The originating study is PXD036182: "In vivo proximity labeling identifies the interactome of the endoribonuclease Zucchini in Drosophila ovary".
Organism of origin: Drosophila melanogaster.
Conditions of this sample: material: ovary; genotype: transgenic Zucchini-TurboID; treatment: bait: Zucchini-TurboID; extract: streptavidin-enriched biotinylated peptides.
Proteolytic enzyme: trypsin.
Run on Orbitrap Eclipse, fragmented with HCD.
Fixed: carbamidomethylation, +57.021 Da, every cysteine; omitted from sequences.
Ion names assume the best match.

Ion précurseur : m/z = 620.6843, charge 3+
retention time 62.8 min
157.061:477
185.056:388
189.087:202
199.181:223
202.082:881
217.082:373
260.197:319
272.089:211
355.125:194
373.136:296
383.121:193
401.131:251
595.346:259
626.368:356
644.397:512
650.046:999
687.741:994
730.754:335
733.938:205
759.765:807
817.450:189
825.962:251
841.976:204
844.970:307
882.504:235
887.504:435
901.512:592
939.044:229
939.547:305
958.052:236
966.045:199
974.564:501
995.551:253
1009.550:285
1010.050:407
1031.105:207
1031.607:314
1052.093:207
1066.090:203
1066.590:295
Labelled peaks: 260.20 -> y2; 644.40 -> y6; 817.45 -> y14^2; 199.18 -> a2
Peptide: LLYLLDEINEPSVTLK
Posterior probability: 0.60
Measured neutral mass: 1859.031 Da